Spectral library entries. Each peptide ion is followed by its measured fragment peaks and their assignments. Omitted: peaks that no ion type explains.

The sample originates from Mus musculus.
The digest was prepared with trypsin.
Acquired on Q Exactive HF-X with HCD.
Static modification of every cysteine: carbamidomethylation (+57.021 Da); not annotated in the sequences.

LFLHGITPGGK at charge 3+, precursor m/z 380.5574
110.072=89.9 (imm H);
120.081=96.5 (imm F);
129.102=71.7 (y1-H2O);
130.086=33.3 (y1-NH3);
147.113=59.1 (y1);
179.608=12.2 (y4^2);
204.135=21.2 (y2);
233.165=55.4 (a2);
261.157=21.0 (b2);
308.172=10.2 (LHG internal);
358.209=62.0 (y4);
383.714=100.0 (y8^2);
398.218=26.0 (FLH internal);
440.257=20.9 (b8^2);
459.260=14.0 (y5);
513.792=28.4 (y10^2);
568.327=13.4 (b5);
629.361=43.2 (y7);
766.426=16.9 (y8)
Estimated probability: 99%

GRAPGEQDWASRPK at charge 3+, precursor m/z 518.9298
101.071=16.7 (imm Q);
102.056=15.5 (imm E);
129.103=42.3 (y1-H2O);
147.113=9.5 (y1);
159.077=18.4 (AS internal);
159.092=75.0 (imm W);
187.071=37.7 (GE internal);
235.145=8.2 (y4-H2O^2);
244.165=10.6 (y2);
258.108=46.1 (EQ internal);
284.646=19.3 (b6^2);
285.169=13.6 (b3);
364.198=10.0 (y6-NH3^2);
372.712=15.3 (y6^2);
406.191=10.8 (b8^2);
439.243=23.5 (b5);
485.742=15.6 (y8-NH3^2);
487.300=51.1 (y4);
512.928=8.4 (precursor-H2O^3);
513.257=19.3 (precursor-NH3^3);
550.278=24.5 (b6-H2O);
558.337=100.0 (y5);
568.284=53.6 (b6);
679.320=45.4 (b7-NH3);
696.344=16.3 (b7);
744.418=42.1 (y6);
794.344=9.3 (b8-NH3);
811.372=63.9 (b8);
859.445=36.8 (y7)
Estimated probability: 99%